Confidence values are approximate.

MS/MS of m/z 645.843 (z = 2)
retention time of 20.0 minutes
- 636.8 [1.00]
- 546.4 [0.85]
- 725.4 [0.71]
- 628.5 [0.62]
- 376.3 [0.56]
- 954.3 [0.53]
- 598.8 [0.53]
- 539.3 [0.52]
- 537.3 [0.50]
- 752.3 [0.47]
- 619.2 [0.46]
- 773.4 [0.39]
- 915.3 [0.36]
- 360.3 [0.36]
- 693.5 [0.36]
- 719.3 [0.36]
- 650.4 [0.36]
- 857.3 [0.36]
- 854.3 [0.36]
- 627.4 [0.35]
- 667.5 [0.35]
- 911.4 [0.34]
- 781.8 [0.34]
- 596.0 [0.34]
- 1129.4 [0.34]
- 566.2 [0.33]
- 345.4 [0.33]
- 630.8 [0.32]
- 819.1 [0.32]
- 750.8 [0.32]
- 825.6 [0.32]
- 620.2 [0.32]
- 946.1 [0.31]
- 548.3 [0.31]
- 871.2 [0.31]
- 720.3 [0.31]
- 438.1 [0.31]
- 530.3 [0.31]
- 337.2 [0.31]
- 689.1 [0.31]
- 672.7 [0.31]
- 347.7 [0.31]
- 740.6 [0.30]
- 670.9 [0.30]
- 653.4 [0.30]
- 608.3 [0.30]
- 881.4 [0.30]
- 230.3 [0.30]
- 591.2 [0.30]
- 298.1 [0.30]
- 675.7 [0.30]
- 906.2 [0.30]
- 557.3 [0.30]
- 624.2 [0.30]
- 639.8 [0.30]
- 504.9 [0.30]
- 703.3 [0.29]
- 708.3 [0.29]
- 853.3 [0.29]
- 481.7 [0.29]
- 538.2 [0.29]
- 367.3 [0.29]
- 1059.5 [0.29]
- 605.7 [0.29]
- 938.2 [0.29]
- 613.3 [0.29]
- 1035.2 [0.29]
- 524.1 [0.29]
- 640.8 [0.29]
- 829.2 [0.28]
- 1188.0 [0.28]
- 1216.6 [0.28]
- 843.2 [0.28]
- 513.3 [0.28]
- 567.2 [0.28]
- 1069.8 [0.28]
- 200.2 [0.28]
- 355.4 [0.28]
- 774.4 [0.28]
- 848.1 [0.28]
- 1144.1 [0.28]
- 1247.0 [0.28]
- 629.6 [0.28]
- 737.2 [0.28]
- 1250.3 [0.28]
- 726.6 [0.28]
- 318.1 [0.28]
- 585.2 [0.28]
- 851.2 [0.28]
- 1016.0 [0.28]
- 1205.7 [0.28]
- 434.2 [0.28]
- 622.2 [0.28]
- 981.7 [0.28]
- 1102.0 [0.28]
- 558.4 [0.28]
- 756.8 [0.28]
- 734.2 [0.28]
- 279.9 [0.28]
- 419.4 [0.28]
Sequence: AQHTQWYK(+229.16), 99%
Cleavages seen: 6 of 7
Observed mass: 1289.671 Da
Order taken from the database: A1-Q2
Peaks accounted for:
200.2 b2
337.2 b3
376.3 y1
438.1 b4
539.3 y2
546.4 y6 2+
566.2 b5
636.8 precursor-H2O 2+
725.4 y3
726.6 y3 M+1
752.3 b6
915.3 b7

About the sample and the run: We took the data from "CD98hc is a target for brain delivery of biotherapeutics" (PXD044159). Organism(s): Homo sapiens. Proteins were proteolysed with trypsin. Instrument used: Orbitrap Fusion. Fragmentation used: CID. The fragment scans are low resolution (about ±0.5 m/z).